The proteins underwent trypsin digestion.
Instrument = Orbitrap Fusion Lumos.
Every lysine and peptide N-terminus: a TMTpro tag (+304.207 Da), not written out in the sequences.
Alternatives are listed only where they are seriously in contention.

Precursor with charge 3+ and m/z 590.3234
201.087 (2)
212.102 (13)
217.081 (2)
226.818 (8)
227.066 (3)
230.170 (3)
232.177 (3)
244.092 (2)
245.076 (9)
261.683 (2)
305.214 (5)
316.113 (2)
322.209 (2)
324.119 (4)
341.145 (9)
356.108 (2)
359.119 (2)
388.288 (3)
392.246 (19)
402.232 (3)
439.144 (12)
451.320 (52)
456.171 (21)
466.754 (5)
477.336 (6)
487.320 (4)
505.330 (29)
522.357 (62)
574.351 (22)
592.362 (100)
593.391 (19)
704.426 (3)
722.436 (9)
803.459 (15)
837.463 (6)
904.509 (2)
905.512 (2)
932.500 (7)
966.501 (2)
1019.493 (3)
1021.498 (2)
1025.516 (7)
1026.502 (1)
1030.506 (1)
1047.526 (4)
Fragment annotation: y1 +K 451.320, y2 +A 522.357, y2++ 261.683, y3 +A 593.391, y4 +E 722.436, y5 +D 837.463, y6 +E 966.501, b1 +S 392.246, b2 +I 505.330, b3 +S 592.362, b5 +PN 803.459, b6 +E 932.500, b7 +D 1047.526, y4-H2O 704.426, b2-H2O 487.320, b3-H2O 574.351, b7-NH3 1030.506, a2 477.336, a6 904.509, int EA 201.087, int PN 212.102, int ED-CO 217.081, int ED-H2O 227.066, int NE 244.092, int ED 245.076, int DEA 316.113, int PNE 341.145, int NED 359.119, int PNED 456.171, whole tag 305.214, a6 iso1 905.512
Best match: SISPNEDEAAK
Est. probability: 0.99
Measured neutral mass: 1767.948 Da